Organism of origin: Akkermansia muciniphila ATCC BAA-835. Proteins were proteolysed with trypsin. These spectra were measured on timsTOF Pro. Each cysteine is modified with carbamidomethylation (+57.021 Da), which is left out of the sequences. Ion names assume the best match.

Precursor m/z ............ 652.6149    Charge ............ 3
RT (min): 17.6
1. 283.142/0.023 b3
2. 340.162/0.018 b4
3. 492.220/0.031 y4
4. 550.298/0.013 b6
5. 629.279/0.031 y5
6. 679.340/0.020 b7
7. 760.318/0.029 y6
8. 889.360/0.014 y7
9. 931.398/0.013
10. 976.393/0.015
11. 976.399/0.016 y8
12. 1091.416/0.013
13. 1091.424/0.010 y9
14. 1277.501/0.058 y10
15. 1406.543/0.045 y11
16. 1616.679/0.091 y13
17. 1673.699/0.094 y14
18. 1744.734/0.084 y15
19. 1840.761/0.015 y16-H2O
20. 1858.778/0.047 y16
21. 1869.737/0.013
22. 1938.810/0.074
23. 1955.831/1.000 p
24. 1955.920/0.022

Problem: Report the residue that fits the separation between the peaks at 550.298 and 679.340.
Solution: Spacing 129.042 -> glutamate (E), residue mass 129.043.

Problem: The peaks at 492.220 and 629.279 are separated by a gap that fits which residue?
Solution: The match is histidine (H): gap 137.059, residue mass 137.059.

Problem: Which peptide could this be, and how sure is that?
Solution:
1. PNAGPIEWDSEMHGMER | very high, 99%

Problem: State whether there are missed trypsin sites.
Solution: There are none.

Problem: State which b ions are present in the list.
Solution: b3, b4, b6 and b7.

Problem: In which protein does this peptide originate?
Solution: Uncharacterized protein (Amuc_1409, B2UKV9), residues 42 to 58.